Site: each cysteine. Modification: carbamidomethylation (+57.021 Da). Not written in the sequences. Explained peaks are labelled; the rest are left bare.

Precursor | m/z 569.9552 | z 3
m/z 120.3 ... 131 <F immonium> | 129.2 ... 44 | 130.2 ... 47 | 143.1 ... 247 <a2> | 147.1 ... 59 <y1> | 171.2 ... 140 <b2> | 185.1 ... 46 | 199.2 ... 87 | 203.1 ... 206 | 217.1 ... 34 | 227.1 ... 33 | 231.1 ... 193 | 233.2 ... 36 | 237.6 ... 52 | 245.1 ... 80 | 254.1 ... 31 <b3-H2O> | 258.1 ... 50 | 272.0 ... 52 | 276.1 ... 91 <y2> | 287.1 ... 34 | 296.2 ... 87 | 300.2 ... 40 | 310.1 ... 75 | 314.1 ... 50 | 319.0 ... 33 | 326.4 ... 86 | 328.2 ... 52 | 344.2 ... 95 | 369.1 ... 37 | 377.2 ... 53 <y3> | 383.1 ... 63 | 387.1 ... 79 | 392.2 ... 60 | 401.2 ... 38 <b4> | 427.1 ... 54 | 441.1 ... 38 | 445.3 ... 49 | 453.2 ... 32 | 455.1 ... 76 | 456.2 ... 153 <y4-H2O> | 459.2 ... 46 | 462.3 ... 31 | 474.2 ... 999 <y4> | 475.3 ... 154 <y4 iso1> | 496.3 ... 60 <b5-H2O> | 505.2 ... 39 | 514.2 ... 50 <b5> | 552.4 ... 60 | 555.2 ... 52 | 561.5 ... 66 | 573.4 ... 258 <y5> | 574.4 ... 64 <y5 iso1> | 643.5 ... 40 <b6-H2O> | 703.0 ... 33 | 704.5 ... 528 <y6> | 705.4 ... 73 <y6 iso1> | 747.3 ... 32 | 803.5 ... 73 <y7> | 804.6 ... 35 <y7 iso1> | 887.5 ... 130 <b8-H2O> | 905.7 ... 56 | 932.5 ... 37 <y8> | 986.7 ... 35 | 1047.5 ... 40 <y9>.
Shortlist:
  GLTELFDEVMVPTEK	0.99
Mods: none
Formula: C76H122N16O26S
Calculated monoisotopic mass: 1706.8437 Da
Precursor mass error: +0.0 ppm
Intensity explained: 59%
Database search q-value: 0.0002
From protein: Transcription termination/antitermination protein NusG (nusG, A0A1S1P0P0)
Taxon: Methylorubrum extorquens

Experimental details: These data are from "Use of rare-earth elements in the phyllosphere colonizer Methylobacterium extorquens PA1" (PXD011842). The origin of the sample is Methylorubrum extorquens PA1. Conditions of this sample: strain: PA1; material: bacterial cells. Digested with trypsin. Instrument = Orbitrap Fusion; fragmentation = HCD. Fragment tolerance: 0.5 m/z.